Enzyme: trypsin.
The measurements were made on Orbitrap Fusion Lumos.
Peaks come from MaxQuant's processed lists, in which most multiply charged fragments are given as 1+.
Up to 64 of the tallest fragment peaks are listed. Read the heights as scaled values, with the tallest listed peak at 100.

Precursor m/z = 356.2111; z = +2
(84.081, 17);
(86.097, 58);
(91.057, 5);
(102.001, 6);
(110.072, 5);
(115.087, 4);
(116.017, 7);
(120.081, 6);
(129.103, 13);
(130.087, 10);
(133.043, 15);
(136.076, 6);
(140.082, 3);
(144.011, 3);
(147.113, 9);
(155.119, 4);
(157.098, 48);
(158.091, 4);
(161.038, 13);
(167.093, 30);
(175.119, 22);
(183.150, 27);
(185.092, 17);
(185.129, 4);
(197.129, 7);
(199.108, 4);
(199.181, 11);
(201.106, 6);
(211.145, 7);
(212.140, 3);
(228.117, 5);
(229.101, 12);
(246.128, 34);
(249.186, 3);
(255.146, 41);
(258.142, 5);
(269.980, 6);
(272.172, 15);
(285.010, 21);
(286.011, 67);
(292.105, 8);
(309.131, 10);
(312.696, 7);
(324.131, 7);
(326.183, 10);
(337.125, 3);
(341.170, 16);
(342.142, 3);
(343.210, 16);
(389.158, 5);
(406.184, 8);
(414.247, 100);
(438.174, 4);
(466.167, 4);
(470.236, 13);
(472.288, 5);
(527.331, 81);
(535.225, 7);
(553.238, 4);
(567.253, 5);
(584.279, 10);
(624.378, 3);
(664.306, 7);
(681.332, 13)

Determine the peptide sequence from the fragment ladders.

The 2+ precursor at m/z 356.2111 corresponds to a neutral mass of 710.408 Da.

With water plus a proton (19.018) as the starting point, the y ladder from the C-terminus reads:
y1 175.119: +156.101 = R
y2 272.172: +97.053 = P
y3 343.210: +71.038 = A
y4 414.247: +71.037 = A
y5 527.331: +113.084 = L/I
y6 624.378: +97.047 = P
MH+ exceeds the last y ion by 87.04, corresponding to S

Assigned peptide SPLAAPR, theoretical mass 710.408 Da. The masses do not tell L from I, so that choice is not read from the ladders.

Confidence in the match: 0.99
Fragment assignments:
ion	m/z
y4	414.247
y5	527.331
Imm-L/I	86.097
a2	157.098
y2-NH3	255.146
internal PL-CO	183.150
y1	175.119
b2	185.092
y3	343.210
y2	272.172
y3-NH3	326.183
y6++	312.696
internal PL	211.145
internal LA	185.129
y1-NH3	158.091
y6	624.378